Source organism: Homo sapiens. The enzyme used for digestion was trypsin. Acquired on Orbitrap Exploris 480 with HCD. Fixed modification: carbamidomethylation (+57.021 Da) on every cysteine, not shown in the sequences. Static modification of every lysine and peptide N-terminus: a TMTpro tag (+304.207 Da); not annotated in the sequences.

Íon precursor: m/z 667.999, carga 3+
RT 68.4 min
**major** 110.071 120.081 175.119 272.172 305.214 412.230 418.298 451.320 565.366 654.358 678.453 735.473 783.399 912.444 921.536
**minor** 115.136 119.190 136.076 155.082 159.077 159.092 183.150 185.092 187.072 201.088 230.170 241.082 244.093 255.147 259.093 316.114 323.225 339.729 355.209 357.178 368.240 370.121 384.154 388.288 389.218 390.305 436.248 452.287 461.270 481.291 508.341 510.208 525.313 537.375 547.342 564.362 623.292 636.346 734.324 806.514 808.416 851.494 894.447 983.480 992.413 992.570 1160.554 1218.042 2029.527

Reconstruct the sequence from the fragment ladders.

The neutral mass is 2000.975 Da for the 3+ precursor at m/z 667.999.

Stepping through the y ions from the C-terminus, beginning from water plus a proton (19.018):
y1 175.119: +156.101 = R
y2 272.172: +97.053 = P
y? 510.208: +238.036 = a stretch that the mass alone does not identify
y? 623.292: +113.084 = L/I
End of the y ladder to MH+: 1378.69 = a stretch that the mass alone does not identify

b ladder as read from the N-terminus, with a proton (1.007) as the base:
b1 418.298: +417.291 = L/I with the terminal +304.21
b2 565.366: +147.068 = F
b3 678.453: +113.087 = L/I
b4 735.473: +57.020 = G
b5 806.514: +71.041 = A
b6 921.536: +115.022 = D
b7 992.570: +71.034 = A

Between the cleavages of b 992.570 and y 623.292, by the precursor mass: 387.13 = a stretch that the mass alone does not identify

Together the steps give LFLGADA[gap 387.13]L[gap 238.036]PR, with each open stretch written as its mass. L = Leu or Ile.

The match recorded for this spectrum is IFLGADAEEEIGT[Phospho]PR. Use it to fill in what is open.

The gap of 387.13 is EEE, calculated 387.128.
The gap of 238.036 is GT[Phospho], calculated 238.035.
Its calculated mass is 2000.978 Da, and the precursor gives 2000.975.

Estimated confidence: almost certain
Ion assignments: y1 175.119, y2 272.172, y4 510.208, y5 623.292, b1 418.298, b2 565.366, b3 678.453, b4 735.473, b5 806.514, b6 921.536, b7 992.570, y2-NH3 255.147, y3-H3PO4 355.209, y4-H3PO4 412.230, y5-H3PO4 525.313, y6-H3PO4 654.358, y6-H2O 734.324, y7-H3PO4 783.399, y8-H3PO4 912.444, y8-H2O 992.413, y9-H3PO4 983.480, a1 390.305, a2 537.375, internal AD-CO 159.077, internal AD 187.072, internal AE 201.088, internal EE-H2O 241.082, internal GAD 244.093, internal EE 259.093, internal DAE 316.114, internal LGAD 357.178, internal FLGA 389.218, immonium F 120.081, cleaved tag 305.214